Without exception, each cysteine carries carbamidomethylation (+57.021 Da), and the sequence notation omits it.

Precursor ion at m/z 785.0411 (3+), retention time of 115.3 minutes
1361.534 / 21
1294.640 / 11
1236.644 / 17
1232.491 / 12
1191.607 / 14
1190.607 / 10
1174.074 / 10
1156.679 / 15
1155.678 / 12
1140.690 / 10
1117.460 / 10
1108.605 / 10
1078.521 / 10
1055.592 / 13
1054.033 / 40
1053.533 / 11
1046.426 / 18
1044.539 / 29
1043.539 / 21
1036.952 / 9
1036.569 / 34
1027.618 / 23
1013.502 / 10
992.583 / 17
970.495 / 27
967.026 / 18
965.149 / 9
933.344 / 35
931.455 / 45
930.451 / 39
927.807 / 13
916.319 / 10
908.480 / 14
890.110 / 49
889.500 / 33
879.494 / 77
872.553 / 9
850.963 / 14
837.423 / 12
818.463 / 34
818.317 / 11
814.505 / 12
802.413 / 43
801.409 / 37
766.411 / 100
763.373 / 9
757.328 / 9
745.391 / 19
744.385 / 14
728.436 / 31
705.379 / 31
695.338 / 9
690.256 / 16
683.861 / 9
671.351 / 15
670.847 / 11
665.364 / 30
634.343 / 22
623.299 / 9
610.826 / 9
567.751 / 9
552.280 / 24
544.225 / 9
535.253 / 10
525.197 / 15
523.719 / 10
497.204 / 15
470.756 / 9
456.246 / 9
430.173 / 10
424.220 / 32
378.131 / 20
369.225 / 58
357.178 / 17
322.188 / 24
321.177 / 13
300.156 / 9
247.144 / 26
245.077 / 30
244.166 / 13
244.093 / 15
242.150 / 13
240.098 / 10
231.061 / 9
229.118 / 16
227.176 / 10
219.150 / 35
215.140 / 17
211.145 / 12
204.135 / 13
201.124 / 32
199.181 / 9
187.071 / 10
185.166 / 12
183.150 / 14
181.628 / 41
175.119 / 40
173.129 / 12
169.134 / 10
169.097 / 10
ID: WDQMEQDLADELITLQGYGK
Match confidence: 99%
Modified residues: none | Molecular formula: C103H157N25O36S | Calculated monoisotopic mass: 2352.0944 Da | Explained intensity: 25% | Backbone bonds with an ion: 14 of 19 | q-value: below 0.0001 | Protein match: N-acetylglucosamine-1-phosphotransferase subunit gamma (Gnptg, G3HBX0) | Taxon: Cricetulus griseus
Peak identities:
y2+ 204.135
internal DLA 300.156
internal QDL 357.178
y4+ 424.220
b3+ 430.173
y5-NH3+ 535.253
y5+ 552.280
y6+ 665.364
b5+ 690.256
y7+ 766.411
b6+ 818.317
y8+ 879.494
b7-NH3+ 916.319
b7+ 933.344
y9+ 992.583
b8+ 1046.426
b9+ 1117.460
b10+ 1232.491
y11+ 1236.644
b11+ 1361.534

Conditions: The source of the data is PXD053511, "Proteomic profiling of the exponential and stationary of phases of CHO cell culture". Taxon: Cricetulus griseus. Cells treated briefly with cycloheximide, pelleted, RIPA lysis with sonication, semi-automated SP3 tryptic digestion; nano-LC C18 (50 cm PepMap) 140 min gradient, Orbitrap Eclipse positive-mode DDA with HCD, Orbitrap MS2. The sample: strain: CHO-K1GS (non-antibody producing); material: cell pellet; medium: CD FortiCHO with 4 mM L-glutamine; treatment: cycloheximide before harvest; dose: 100 µg/ml for 5 min; time: 96 h (exponential phase). The peptides result from digestion with trypsin. Acquisition details: instrument Orbitrap Eclipse, fragmentation HCD.